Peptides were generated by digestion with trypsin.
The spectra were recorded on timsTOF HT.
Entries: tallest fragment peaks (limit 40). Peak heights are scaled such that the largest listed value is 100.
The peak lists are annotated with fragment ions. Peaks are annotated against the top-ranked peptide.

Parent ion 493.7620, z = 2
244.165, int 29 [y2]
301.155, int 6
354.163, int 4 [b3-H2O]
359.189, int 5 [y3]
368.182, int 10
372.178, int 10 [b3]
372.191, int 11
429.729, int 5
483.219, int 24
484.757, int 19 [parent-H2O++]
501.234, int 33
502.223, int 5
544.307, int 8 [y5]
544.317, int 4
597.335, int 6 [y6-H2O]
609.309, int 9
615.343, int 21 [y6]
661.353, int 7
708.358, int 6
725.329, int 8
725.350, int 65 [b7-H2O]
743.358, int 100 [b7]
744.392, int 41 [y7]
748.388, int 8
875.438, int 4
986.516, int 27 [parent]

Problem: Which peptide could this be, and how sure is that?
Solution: EIEAGKDPK, confident, 99%

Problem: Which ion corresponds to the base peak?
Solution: The peak at m/z 743.358 belongs to b7, i.e. the first 7 residues (EIEAGKD), charge 1+.

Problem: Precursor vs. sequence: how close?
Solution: Referenced to the computed m/z of 493.7613, the error is +1.4 ppm.

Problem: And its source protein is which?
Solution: Virion protein (A0A6M4B7U4, Pseudomonas phage), residues 19 to 27.